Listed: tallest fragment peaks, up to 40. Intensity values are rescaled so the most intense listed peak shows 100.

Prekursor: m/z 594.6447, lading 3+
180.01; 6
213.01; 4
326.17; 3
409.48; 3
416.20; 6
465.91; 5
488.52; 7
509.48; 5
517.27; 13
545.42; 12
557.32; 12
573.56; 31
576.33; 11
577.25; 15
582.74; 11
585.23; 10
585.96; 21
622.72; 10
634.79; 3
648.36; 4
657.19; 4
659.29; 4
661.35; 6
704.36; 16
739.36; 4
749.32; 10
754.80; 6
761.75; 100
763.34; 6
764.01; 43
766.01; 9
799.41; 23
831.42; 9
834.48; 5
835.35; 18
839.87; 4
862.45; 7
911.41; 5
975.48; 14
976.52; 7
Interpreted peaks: y13^2 = 761.75; y14^2 = 835.35; y12^2 = 704.36; y14^3 = 557.32; y11^2 = 622.72; y7 = 831.42; y5 = 661.35; y7^2 = 416.20; y8^2 = 465.91; b7-H2O = 834.48; b6 = 739.36
Likeliest peptide: LM(+15.99)DYSLLVGIHDVER(+6.02) (firm, 99%)
Mods: oxidation on M2 and a heavy SILAC label on R15; Molecular formula: C72[13C]6H126N20O25S; Calculated monoisotopic mass: 1780.9125 Da; Precursor mass error: -0.1 ppm; Matched intensity: 39%; Organism: Homo sapiens; Observed mass: 1780.912 Da; Order not fixed by the main ion series: S5-L6, G9-I10, H11-R15

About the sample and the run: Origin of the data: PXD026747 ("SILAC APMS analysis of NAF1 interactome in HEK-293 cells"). Sample source (organism): Homo sapiens. Conditions of this sample: strain: Flp-In T-REx 293; material: cells; time: 3 h induction. Proteins were digested with trypsin. These spectra were measured on LTQ Orbitrap Elite. The fragment scans are low resolution (about ±0.5 m/z).